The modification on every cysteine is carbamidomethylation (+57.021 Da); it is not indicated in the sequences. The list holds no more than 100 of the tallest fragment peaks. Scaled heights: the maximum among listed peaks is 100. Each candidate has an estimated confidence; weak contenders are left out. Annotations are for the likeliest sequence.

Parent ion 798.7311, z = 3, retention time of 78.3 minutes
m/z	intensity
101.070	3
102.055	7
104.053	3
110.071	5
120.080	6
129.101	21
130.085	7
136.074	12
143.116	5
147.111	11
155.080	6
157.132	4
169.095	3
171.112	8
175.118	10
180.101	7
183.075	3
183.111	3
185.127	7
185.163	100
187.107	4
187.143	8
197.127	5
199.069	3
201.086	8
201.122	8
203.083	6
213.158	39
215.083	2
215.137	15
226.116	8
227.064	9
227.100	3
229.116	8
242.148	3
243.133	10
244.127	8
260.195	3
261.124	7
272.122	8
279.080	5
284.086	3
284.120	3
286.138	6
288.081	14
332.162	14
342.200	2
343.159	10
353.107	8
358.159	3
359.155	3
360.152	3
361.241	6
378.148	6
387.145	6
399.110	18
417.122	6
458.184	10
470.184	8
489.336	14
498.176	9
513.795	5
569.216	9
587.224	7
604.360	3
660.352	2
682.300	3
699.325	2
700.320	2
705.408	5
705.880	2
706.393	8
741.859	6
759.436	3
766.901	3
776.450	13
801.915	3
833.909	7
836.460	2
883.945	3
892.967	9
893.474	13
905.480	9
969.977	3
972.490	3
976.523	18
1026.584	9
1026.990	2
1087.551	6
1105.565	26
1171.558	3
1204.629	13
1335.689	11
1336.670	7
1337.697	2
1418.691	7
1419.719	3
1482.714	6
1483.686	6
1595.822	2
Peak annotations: 147.111 y1, 260.195 y2, 361.241 y3, 489.336 y4, 604.360 y5, 705.408 y6, 776.450 y7, 905.480 y8, 976.523 y9, 1105.565 y10, 1204.629 y11, 1335.689 y12, 1482.714 y13, 741.859 y13++, 1595.822 y14, 833.909 y15++, 1026.990 y19++, 213.158 b2, 342.200 b3, 129.101 y1-H2O, 130.085 y1-NH3, 1087.551 y10-H2O, 801.915 y15-CH4SO++, 185.163 a2, 272.122 GDV internal, 286.138 DVA internal, 288.081 DGD internal, 332.162 AIM[+15.9949] internal, 343.159 GDVA internal, 358.159 LED internal, 378.148 M[+15.9949]MV internal, 387.145 DGDV internal, 417.122 EDGD internal, 102.055 immonium E, 104.053 immonium M
Sequences that fit:
* VLEDGDVAIM[+15.9949]MVEAEATDKTIK | 0.80
* VLEDGDVAIMM[+15.9949]VEAEATDKTIK | 0.10
From protein: Polyribonucleotide nucleotidyltransferase (pnp, Q8CJQ6)

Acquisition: The sample analysed here came from Streptomyces coelicolor A3(2). Experimental condition: strain: A3(2); material: 70S ribosome fraction; genotype: wblC deletion mutant; treatment: tetracycline; dose: 0.25 µg/ml; time: 2 h. The proteins underwent trypsin digestion. Instrument used: Q Exactive. Fragmentation used: HCD.